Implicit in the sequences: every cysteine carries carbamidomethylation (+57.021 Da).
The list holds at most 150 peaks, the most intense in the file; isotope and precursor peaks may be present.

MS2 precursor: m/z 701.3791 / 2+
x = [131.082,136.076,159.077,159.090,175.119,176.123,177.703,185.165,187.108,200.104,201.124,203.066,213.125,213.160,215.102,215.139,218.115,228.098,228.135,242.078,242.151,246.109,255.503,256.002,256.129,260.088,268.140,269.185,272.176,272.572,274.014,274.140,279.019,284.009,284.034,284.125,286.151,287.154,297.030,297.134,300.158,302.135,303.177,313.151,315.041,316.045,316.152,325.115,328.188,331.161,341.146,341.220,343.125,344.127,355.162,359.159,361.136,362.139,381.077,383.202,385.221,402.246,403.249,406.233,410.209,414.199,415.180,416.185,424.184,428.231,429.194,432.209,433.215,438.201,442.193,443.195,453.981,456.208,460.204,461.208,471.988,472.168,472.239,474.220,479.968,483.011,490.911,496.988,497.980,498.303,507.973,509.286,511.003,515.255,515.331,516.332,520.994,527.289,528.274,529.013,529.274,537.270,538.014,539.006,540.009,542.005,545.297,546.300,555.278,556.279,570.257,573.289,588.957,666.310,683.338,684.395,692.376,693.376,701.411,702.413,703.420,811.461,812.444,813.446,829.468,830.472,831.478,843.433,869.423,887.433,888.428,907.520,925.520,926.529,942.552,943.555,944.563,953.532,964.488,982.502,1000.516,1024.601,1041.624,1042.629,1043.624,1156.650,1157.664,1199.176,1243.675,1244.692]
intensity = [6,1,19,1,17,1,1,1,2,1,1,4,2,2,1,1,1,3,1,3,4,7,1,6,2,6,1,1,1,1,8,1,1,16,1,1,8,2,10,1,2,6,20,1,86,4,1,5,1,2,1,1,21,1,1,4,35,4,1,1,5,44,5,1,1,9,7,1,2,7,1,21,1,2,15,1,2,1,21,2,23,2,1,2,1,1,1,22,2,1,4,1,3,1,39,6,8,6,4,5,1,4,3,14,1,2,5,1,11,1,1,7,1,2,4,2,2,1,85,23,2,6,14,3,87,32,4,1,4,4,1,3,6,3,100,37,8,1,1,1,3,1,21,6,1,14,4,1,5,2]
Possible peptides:
#1 TGSDVLQWIVQR (confident)
Formula: C62H100N18O19 | Calculated monoisotopic mass: 1400.7412 Da | Precursor error: +1.7 ppm | Intensity explained: 63% | Bond coverage: 9 of 11
Fragment ions: 175.119 y1, 303.177 y2, 402.246 y3, 515.331 y4, 829.468 y6, 942.552 y7, 1041.624 y8, 1156.650 y9, 1243.675 y10, 159.077 b2, 246.109 b3, 361.136 b4, 460.204 b5, 573.289 b6, 887.433 b8, 1000.516 b9, 286.151 y2-NH3, 385.221 y3-NH3, 498.303 y4-NH3, 812.444 y6-NH3, 925.520 y7-NH3, 1024.601 y8-NH3, 228.098 b3-H2O, 343.125 b4-H2O, 442.193 b5-H2O, 555.278 b6-H2O, 683.338 b7-H2O, 869.423 b8-H2O, 982.502 b9-H2O, 131.082 a2, 218.115 a3, 432.209 a5, 545.297 a6, 692.376 p-H2O^2, 185.165 internal VL-CO, 187.108 internal DV-CO, 203.066 internal SD, 213.160 internal VL, 215.102 internal DV, 228.135 internal VQ, 242.078 internal GSD-H2O, 242.151 internal LQ, 260.088 internal GSD, 284.125 internal SDV-H2O, 302.135 internal SDV, 328.188 internal DVL, 341.220 internal VLQ, 359.159 internal GSDV, 428.231 internal LQW, 159.090 imm W, 176.123 y1 iso1, 287.154 y2-NH3 iso1, 344.127 b4-H2O iso1, 362.139 b4 iso1, 403.249 y3 iso1, 433.215 a5 iso1, 443.195 b5-H2O iso1, 461.208 b5 iso1, 516.332 y4 iso1, 546.300 a6 iso1, 556.279 b6-H2O iso1, 813.446 y6-NH3 iso1, 830.472 y6 iso1, 831.478 y6 iso2, 926.529 y7-NH3 iso1, 943.555 y7 iso1, 944.563 y7 iso2, 1042.629 y8 iso1, 1043.624 y8 iso2

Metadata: Organism(s): Homo sapiens. The experiment used HCD for fragmentation.